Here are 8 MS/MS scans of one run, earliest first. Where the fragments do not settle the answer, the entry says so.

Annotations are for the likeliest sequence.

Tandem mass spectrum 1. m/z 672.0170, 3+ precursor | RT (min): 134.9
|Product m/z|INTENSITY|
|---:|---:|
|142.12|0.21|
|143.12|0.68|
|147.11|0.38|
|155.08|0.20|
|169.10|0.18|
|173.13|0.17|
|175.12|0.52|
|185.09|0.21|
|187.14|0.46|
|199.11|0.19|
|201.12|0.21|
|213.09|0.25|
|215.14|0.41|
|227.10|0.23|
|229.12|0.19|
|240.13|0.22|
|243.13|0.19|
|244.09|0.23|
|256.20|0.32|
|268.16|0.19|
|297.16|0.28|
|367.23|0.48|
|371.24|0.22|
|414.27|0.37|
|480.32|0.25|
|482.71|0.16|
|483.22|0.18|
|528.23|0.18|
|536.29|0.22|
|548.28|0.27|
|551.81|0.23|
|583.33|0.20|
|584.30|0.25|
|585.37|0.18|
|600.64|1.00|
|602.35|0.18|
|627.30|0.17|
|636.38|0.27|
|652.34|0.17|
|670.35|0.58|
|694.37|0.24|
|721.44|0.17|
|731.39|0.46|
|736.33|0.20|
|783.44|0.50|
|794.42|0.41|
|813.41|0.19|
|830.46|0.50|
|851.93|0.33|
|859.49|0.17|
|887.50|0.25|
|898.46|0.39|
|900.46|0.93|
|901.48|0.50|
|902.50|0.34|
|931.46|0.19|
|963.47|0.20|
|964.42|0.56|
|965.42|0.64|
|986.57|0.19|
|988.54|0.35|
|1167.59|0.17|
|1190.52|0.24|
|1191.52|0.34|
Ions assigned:
* 147.11 = y1
* 187.14 = a2
* 215.14 = b2
* 600.64 = y16+++
* 694.37 = y12++
* 794.42 = y14++
* 851.93 = y15++
* 859.49 = y7
* 900.46 = y16++
Proposed sequence: LTPDSIDQS(fo)AVEDQVIKK - 30%

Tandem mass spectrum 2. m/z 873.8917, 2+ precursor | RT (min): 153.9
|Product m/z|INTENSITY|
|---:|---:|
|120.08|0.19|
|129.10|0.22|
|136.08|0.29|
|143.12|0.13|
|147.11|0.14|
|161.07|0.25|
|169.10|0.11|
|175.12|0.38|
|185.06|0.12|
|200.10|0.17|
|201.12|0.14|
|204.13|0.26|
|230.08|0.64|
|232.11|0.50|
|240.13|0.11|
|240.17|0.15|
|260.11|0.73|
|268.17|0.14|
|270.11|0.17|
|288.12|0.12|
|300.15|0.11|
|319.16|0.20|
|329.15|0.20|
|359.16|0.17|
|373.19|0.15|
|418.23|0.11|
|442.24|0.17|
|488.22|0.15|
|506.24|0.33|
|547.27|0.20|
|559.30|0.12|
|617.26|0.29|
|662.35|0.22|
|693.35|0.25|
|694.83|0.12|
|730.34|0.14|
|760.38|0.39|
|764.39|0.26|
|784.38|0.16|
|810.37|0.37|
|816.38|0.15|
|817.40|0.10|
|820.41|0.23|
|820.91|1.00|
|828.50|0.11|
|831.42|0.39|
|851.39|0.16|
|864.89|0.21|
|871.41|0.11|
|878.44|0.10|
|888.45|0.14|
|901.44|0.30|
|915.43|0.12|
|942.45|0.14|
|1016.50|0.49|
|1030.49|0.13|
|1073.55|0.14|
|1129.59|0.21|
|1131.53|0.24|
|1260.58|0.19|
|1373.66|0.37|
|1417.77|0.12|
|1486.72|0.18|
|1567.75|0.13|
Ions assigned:
* 120.08 = F immonium
* 175.12 = y1
* 270.11 = b3-H2O
* 288.12 = b3
* 329.15 = int(AQE)
* 359.16 = b4
* 693.35 = y5
* 694.83 = y11++
* 730.34 = y12++
* 764.39 = y6
* 816.38 = y14++
* 864.89 = p-H2O++
* 901.44 = y7
* 1030.49 = y8
* 1131.53 = y9
* 1260.58 = y10
Proposed sequence: DTAAQETEHAFAH(ox)FR - 70%

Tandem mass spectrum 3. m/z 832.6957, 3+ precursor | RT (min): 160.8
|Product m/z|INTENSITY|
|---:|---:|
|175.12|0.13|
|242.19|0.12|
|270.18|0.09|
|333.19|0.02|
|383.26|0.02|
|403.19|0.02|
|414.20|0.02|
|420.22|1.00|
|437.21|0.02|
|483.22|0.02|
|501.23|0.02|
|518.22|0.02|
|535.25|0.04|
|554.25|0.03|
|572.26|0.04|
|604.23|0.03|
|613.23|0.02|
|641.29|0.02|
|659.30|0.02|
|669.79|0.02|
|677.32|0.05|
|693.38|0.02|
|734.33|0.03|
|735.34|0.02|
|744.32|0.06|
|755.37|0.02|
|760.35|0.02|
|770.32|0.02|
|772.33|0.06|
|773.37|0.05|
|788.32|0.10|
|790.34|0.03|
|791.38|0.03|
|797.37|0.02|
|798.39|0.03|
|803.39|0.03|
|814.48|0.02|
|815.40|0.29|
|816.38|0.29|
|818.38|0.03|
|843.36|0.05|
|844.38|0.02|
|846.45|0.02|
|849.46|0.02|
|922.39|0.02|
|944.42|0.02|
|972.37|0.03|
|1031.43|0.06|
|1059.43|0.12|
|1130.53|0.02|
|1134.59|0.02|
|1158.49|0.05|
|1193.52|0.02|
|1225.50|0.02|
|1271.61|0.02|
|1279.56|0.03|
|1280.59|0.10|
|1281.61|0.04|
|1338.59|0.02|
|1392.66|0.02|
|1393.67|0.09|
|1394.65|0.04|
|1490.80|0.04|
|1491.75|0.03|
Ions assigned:
* 175.12 = y1
* 437.21 = y3
* 604.23 = b11-H2O++
* 669.79 = b12++
* 735.34 = b6
* 772.33 = y6
* 843.36 = y7
* 1059.43 = y9
* 1158.49 = y10
* 1225.50 = b11
* 1271.61 = y11
* 1338.59 = b12
Proposed sequence: KM(ox)ETTQGDC(cam)SALVSEAGS(fo)YFDR - 35%

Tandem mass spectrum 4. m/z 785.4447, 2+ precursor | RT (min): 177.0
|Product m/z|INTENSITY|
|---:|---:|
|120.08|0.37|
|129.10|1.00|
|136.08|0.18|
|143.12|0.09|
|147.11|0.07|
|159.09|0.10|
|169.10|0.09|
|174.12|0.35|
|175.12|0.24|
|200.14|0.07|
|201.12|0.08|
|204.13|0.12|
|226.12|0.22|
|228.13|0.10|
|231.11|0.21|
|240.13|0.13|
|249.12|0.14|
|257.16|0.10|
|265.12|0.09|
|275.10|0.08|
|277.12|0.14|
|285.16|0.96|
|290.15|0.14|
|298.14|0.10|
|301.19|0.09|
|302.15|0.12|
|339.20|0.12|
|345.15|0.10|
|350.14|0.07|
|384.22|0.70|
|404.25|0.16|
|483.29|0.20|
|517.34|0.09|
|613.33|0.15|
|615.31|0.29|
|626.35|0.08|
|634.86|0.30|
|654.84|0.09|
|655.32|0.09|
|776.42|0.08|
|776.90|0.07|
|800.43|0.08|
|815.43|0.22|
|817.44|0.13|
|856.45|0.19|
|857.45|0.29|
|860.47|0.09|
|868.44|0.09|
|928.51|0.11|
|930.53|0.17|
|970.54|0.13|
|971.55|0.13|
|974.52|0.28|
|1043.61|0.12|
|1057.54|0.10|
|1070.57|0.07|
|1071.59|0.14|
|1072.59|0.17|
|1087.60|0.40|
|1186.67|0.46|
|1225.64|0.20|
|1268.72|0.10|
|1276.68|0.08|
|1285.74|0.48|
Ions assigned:
* 129.10 = a1
* 147.11 = y1
* 200.14 = int(QV-CO)
* 201.12 = int(LS)
* 204.13 = y2
* 228.13 = int(QV)
* 257.16 = a2
* 285.16 = b2
* 384.22 = b3
* 404.25 = y4
* 483.29 = b4
* 517.34 = y5
* 634.86 = y12-NH3++
* 860.47 = y8
* 974.52 = y9
* 1070.57 = y10-NH3
* 1087.60 = y10
* 1186.67 = y11
* 1268.72 = y12-NH3
* 1285.74 = y12
Proposed sequence: (cam)-VQVVLNEDVLSLGK - 70%

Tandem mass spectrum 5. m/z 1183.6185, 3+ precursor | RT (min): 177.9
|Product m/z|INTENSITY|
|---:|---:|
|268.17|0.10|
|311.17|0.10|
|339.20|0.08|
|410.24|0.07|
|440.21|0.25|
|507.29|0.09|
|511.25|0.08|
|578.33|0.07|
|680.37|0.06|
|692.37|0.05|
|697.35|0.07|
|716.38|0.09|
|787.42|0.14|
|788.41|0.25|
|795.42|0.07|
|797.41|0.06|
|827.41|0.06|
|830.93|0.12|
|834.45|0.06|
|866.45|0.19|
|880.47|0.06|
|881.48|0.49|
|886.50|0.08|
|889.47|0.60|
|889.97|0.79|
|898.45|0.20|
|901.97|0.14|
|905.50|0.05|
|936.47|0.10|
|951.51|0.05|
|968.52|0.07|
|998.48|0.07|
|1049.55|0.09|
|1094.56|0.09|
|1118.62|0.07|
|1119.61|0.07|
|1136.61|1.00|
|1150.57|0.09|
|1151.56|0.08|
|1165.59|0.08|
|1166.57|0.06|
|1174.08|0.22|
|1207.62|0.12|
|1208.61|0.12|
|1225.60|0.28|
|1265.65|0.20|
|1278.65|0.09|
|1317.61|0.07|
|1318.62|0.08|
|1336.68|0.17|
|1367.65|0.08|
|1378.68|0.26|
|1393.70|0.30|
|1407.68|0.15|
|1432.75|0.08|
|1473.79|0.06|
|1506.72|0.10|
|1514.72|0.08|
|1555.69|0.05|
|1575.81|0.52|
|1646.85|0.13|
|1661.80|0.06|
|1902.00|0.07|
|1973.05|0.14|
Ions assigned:
* 268.17 = int(LPG)
* 311.17 = int(APAA)
* 339.20 = int(APVA)
* 410.24 = int(PVAAA)
* 440.21 = int(PAAAE)
* 507.29 = int(PAPVAA)
* 680.37 = b7
* 788.41 = y17++
* 827.41 = b8
* 881.48 = y9
* 898.45 = b9
* 968.52 = y10
* 1094.56 = b11
* 1136.61 = y12
* 1225.60 = b12
* 1265.65 = y13
* 1336.68 = y14
* 1393.70 = b14
* 1575.81 = y17
* 1646.85 = y18
* 1902.00 = b20
* 1973.05 = b21
Proposed sequence: NLPGQAVM(ox)APVMPAPVAAAVAPAAAEPASPPPAATATR via the M+1 peak - 90%

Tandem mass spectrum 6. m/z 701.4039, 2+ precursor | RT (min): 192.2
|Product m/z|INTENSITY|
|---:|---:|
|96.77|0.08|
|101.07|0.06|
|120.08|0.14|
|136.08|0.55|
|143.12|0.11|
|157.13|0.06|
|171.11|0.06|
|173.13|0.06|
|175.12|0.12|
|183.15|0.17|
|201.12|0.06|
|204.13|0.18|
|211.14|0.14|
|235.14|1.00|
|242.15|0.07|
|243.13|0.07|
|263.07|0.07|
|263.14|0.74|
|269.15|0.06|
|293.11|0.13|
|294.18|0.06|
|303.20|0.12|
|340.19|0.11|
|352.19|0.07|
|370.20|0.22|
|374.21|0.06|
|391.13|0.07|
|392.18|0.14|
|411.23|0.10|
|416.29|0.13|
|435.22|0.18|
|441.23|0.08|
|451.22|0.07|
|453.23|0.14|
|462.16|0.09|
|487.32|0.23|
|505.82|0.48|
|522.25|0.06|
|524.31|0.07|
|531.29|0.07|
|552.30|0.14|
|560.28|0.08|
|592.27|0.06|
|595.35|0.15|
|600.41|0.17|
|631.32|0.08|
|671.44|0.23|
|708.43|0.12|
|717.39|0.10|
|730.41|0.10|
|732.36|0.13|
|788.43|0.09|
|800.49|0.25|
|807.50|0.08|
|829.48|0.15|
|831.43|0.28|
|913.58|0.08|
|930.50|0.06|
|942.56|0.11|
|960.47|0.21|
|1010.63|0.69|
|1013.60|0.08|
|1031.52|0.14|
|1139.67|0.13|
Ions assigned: -
Proposed sequence: not identified

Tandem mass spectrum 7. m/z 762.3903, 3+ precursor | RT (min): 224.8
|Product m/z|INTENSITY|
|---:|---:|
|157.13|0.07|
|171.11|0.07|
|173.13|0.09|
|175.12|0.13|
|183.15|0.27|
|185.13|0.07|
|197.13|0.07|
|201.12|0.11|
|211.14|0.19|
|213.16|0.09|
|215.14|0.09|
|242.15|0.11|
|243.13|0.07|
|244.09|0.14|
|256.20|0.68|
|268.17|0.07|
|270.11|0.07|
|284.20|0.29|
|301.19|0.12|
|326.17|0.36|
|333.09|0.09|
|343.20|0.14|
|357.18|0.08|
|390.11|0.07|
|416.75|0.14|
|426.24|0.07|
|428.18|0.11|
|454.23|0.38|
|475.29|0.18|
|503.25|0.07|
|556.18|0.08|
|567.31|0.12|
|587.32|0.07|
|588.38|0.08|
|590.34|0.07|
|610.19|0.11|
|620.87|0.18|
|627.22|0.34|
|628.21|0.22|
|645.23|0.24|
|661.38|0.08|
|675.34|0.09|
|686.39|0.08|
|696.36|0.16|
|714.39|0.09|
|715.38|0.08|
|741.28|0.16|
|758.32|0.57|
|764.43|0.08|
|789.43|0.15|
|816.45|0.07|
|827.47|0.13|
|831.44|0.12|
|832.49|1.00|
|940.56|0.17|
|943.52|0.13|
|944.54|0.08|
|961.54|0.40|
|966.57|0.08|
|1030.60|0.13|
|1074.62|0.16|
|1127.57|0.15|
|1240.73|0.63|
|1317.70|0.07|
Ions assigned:
* 270.11 = int(DGP)
* 326.17 = int(PLD)
* 333.09 = b2
* 343.20 = int(LTQ)
* 357.18 = int(LDQ)
* 390.11 = b3
* 416.75 = y7++
* 454.23 = int(PLDQ)
* 475.29 = y4
* 556.18 = b5-H2O
* 567.31 = int(PLDQL)
* 587.32 = int(PFLTQ)
* 627.22 = b6-H2O
* 645.23 = b6
* 686.39 = int(PFLTQV)
* 696.36 = int(PLDQLE)
* 758.32 = b7
* 764.43 = y13++
* 832.49 = y7
* 943.52 = y8-H2O
* 961.54 = y8
* 1074.62 = y9
* 1317.70 = y11
Proposed sequence: (cam)-C(cam)DGPSALPLDQLEPFLTQVK - 40% or C(cam)D(cam)GPSALPLDQLEPFLTQVK - 35%

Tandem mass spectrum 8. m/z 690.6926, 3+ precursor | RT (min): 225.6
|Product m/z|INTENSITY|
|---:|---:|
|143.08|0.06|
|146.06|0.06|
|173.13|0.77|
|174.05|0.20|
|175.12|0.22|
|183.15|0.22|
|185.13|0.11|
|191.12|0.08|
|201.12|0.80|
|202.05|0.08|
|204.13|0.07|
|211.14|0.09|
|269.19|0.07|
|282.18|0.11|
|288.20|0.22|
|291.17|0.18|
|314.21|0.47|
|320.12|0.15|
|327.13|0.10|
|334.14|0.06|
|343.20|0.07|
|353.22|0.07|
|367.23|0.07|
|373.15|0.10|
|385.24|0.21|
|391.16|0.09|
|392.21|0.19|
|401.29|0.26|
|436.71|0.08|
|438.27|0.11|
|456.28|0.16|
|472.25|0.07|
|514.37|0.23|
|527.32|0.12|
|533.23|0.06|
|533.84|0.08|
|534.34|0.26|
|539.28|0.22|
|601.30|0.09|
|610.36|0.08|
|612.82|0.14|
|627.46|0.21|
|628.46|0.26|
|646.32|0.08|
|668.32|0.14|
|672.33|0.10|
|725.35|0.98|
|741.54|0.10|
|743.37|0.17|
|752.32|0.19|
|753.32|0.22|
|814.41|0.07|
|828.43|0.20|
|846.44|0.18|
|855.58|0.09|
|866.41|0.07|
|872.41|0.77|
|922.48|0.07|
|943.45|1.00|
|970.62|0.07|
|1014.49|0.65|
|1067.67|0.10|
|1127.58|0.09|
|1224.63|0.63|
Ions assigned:
* 143.08 = int(AA)
* 173.13 = a2
* 183.15 = int(PL-CO)
* 185.13 = int(LA)
* 201.12 = b2
* 204.13 = y2
* 211.14 = int(PL)
* 282.18 = int(PLA)
* 291.17 = y3
* 314.21 = b3
* 320.12 = int(TW(diox))
* 334.14 = int(FGE)
* 353.22 = int(PLAA)
* 367.23 = b4-H2O
* 373.15 = int(ATW(diox)-H2O)
* 385.24 = b4
* 391.16 = int(ATW(diox))
* 392.21 = y4
* 436.71 = y8++
* 438.27 = b5-H2O
* 456.28 = b5
* 527.32 = b6
* 539.28 = y5
* 610.36 = b7-H2O
* 612.82 = y12++
* 668.32 = y6
* 725.35 = y7
* 828.43 = b8-H2O
* 846.44 = b8
* 872.41 = y8
* 943.45 = y9
* 1014.49 = y10
* 1127.58 = y11
* 1224.63 = y12
Proposed sequence: SLLAAATW(diox)PLAAFGEFTSGK - 90%

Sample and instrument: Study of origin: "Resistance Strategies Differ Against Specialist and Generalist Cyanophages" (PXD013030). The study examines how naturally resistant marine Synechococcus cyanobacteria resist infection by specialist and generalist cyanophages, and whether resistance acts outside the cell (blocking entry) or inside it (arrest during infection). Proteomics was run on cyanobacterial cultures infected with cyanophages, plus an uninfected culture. Recorded for this sample: organism: Synechococcus; treatment: cyanophage infection. Proteins were cut into peptides with trypsin. The instrument was Q Exactive, and the fragmentation method was HCD.